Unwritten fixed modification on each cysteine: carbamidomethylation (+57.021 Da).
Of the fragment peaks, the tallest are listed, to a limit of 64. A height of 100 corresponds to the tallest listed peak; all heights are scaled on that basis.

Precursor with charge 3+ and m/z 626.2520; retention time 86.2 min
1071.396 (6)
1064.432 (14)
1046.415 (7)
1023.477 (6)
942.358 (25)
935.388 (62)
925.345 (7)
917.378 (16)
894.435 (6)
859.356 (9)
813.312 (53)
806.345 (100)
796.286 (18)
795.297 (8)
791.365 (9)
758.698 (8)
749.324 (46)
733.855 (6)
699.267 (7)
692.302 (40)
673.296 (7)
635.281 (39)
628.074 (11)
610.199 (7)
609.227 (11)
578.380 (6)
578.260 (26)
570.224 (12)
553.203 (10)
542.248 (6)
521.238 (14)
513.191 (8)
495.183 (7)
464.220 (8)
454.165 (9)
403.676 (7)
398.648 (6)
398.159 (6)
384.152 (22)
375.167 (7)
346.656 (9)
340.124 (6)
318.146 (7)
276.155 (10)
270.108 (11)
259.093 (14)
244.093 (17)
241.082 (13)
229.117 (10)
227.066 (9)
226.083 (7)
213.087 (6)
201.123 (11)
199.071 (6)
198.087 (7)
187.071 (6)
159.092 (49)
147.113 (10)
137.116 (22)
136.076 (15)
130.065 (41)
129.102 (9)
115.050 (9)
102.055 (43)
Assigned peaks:
147.113	y(1) +K
276.155	y(2) +E
464.220	y(4) +GM
521.238	y(5) +G
578.260	y(6) +G
635.281	y(7) +G
318.146	y(7)++
692.302	y(8) +G
346.656	y(8)++
749.324	y(9) +G
375.167	y(9)++
806.345	y(10) +G
403.676	y(10)++
935.388	y(11) +E
1064.432	y(12) +E
244.093	b(2) +QD
513.191	b(5) +PGD
813.312	b(7) +NW
942.358	b(8) +E
1071.396	b(9) +E
129.102	y(1)-H2O
917.378	y(11)-H2O
1046.415	y(12)-H2O
226.083	b(2)-H2O
227.066	b(2)-NH3
495.183	b(5)-H2O
609.227	b(6)-H2O
795.297	b(7)-H2O
796.286	b(7)-NH3
115.050	int. GG
187.071	int. EG
213.087	int. DP
241.082	int. EE-H2O
259.093	int. EE
270.108	int. DPG
384.152	int. PGDN
102.055	immonium E
159.092	immonium W
Peptide call: QDPGDNWEEGGGGGGGMEK
Confidence: 99%
Calculated mass: 1875.7330 Da
Cleavages seen: 13 of 18
Protein match: Protein CDV3 homolog (CDV3, Q9UKY7)
Residues: 118-136
Measured neutral mass: 1875.734 Da

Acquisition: Species of origin: Homo sapiens. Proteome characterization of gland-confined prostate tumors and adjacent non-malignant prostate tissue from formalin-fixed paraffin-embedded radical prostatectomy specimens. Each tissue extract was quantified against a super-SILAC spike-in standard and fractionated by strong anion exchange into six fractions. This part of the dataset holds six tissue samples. Enzymatic digestion was performed using trypsin. Spectra were acquired by HCD fragmentation.